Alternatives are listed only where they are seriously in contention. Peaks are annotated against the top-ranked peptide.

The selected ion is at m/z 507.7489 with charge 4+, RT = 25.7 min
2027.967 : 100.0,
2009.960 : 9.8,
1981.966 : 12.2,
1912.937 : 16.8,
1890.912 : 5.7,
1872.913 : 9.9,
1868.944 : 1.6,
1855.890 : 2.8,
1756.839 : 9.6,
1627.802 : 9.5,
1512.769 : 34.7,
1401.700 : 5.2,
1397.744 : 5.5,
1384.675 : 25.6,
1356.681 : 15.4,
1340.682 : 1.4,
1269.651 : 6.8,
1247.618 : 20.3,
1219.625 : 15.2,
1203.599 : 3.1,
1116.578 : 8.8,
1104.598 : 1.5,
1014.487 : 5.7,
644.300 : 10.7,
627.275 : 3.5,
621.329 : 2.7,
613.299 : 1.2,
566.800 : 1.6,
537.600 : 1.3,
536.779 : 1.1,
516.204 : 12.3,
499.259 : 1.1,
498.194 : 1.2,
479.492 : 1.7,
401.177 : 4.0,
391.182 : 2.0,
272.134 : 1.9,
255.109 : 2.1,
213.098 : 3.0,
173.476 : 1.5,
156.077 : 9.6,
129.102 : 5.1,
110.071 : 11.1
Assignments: {"110.07": "imm. H", "156.08": "y1", "213.10": "y2", "255.11": "b2-NH3", "272.13": "b2", "391.18": "y7^2", "401.18": "y4", "498.19": "y5-H2O", "499.26": "b8-H2O^2", "516.20": "y5", "627.28": "y6-NH3", "644.30": "y6", "1014.49": "p^2", "1116.58": "b9", "1219.63": "a10", "1247.62": "b10", "1356.68": "a11", "1384.68": "b11", "1512.77": "b12", "1627.80": "b13", "1756.84": "y15", "1872.91": "b16", "1912.94": "y16", "2027.97": "p"}
Candidates, best first: {"DRPFERTITMHKDSTGH": "high"}
Mods: none | Elemental formula: C85H134N28O28S | Precursor mass error: +1.1 ppm | Explained intensity: 82% | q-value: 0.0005 | From protein: Syntenin-1 (SDCBP, O00560) | Protein positions: 192-208 | Protein's organism: Homo sapiens | Measured neutral mass: 2026.966 Da

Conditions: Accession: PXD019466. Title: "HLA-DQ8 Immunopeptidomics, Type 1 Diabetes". The sample was obtained from Homo sapiens. No protease was used to prepare these peptides. Spectra from Orbitrap Fusion.